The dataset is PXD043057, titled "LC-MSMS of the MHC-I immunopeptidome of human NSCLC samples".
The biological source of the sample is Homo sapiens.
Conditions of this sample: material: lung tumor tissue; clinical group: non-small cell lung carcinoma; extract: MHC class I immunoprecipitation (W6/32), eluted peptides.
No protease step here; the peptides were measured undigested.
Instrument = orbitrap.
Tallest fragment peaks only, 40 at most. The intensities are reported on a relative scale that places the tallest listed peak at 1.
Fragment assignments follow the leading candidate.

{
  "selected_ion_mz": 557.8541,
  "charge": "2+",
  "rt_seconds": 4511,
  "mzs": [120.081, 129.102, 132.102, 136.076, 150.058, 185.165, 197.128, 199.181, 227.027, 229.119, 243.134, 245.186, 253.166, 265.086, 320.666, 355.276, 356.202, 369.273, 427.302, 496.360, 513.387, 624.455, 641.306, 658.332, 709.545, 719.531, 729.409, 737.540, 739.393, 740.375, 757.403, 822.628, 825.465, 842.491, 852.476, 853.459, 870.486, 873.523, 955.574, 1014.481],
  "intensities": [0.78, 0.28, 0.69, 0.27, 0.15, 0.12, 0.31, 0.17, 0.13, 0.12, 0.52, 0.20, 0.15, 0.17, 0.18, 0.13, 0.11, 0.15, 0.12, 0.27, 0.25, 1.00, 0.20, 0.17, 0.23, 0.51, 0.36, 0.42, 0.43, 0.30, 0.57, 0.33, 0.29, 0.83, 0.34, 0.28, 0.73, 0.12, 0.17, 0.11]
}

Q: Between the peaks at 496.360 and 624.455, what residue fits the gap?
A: The peaks are 128.095 apart, matching lysine (K) with residue mass 128.095.

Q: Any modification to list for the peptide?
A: No.

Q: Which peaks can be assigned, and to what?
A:
150.058: y1 +M
265.086: y2 +D
496.360: b4
624.455: b5 +K
737.540: b6 +I
369.273: b6^2
253.166: b2-17
719.531: b6-18
709.545: a6

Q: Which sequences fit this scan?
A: LRLLKILDM
Confidence: 99%

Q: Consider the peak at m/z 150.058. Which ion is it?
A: Assignment for m/z 150.058: y1, i.e. the last residue (M), charge 1+.

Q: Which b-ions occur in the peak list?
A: b4, b5 and b6.

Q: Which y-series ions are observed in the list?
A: y1 and y2.

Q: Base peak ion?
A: Assignment for m/z 624.455: b5, i.e. the first 5 residues (LRLLK), charge 1+.